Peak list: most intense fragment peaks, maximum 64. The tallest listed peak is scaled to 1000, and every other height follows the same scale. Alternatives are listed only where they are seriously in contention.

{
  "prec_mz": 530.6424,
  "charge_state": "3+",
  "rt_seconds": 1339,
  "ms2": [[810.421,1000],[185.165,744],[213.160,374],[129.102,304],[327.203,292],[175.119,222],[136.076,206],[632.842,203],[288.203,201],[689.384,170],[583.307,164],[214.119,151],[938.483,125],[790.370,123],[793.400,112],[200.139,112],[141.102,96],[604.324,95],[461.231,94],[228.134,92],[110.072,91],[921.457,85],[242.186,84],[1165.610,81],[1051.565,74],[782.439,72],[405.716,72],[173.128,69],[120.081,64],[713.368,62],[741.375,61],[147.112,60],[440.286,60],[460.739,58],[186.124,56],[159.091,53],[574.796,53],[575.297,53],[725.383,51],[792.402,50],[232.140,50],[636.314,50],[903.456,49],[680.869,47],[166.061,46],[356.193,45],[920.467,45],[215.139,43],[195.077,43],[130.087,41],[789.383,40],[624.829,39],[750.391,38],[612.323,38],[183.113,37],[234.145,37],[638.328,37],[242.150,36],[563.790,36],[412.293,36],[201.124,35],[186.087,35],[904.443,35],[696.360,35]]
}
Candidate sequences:
  LVIVNLQPTKH[Carbamidomethyl]DR	less likely, 30%
  LVIVNLQPTK[Carbamidomethyl]HDR	less likely, 30%
  LVIVNLQPTKHD[Carbamidomethyl]R	less likely, 10%
Neutral mass: 1588.905 Da
Annotation for the leading candidate: 810.421 y6 | 185.165 a2 | 213.160 b2 | 327.203 internal IVN | 175.119 y1 | 632.842 y10++ | 689.384 y11++ | 583.307 y9++ | 214.119 internal VN | 938.483 y7 | 793.400 y6-NH3 | 200.139 internal NL-CO | 461.231 y7-NH3++ | 228.134 internal NL | 110.072 H immonium | 921.457 y7-NH3 | 1165.610 y9 | 1051.565 y8 | 405.716 y6++ | 713.368 y5 | 440.286 internal IVNL | 460.739 y7-H2O++ | 186.124 internal VN-CO | 574.796 y9-NH3++ | 575.297 y9-NH3++ iso1 | 636.314 internal PTKH[Carbamidomethyl]D | 680.869 y11-NH3++ | 356.193 internal NLQ | 920.467 y7-H2O | 612.323 y4 | 242.150 internal LQ

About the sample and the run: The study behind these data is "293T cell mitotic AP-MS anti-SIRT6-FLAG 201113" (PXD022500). Sample organism: Homo sapiens. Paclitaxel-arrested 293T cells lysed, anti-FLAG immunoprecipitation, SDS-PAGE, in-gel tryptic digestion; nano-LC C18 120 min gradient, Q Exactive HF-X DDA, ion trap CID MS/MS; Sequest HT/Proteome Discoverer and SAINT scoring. Sample details: strain: HEK293T; material: cells; treatment: paclitaxel (mitotic arrest); time: mitosis; medium: DMEM with 10% fetal bovine serum; extract: anti-FLAG immunoprecipitation, in-gel digest. The digesting enzyme was trypsin. Fragmentation = HCD.